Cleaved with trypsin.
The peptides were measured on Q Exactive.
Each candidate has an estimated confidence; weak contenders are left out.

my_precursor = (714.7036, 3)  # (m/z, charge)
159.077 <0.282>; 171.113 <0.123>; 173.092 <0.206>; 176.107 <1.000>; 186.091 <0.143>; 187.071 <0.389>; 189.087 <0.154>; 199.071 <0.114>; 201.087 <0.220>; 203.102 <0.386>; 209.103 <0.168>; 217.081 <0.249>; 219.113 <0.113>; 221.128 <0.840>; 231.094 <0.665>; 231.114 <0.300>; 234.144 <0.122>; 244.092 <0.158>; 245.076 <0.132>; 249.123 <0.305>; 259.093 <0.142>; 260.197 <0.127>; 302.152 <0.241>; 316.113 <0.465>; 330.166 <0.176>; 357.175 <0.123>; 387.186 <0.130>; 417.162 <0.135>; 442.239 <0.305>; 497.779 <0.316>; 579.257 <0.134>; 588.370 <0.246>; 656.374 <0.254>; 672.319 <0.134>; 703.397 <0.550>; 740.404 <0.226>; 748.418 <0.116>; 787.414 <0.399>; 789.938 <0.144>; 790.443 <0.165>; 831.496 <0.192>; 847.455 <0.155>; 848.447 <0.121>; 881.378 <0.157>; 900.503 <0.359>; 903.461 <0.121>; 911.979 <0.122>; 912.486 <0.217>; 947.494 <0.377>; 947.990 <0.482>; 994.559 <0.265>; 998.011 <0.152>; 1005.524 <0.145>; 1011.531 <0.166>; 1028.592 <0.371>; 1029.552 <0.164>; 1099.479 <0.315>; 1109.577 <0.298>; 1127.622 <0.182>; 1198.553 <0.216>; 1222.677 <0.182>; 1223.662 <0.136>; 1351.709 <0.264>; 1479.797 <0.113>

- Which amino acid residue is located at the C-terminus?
  It is lysine (K).

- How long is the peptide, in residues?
  It contains 18 residues.

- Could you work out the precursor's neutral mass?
  By the relation M = (m/z − 1.00728) × 3, M is 2141.089 Da.

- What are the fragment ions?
  221.128 (a2) | 703.397 (y6) | 947.990 (y16(2+) M+1) | 316.113 (int. AED) | 947.494 (y16(2+)) | 497.779 (y8(2+)) | 249.123 (b2) | 231.114 (b2-H2O) | 1109.577 (y9) | 994.559 (y8) | 1351.709 (y11) | 588.370 (y5) | 302.152 (b3-H2O) | 740.404 (y12(2+)) | 912.486 (y15(2+) M+1) | 831.496 (y7) | 1222.677 (y10) | 790.443 (y13(2+) M+1) | 847.455 (y14(2+)) | 998.011 (y17(2+)) | 789.938 (y13(2+)) | 417.162 (int. TAED) | 260.197 (y2) | 911.979 (y15(2+)) | 903.461 (y15-NH3(2+)) | 1479.797 (y12)

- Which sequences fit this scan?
  FTAEDVKEIDYKDLNTLK [firm, 99%]
Further peaks fit a co-eluting peptide: GESEEELDQVQLMTLHASK (3+), giving 187.071 (b2) | 234.144 (y2) | 442.239 (y4) | 656.374 (y6) | 787.414 (y7) | 1127.622 (y10)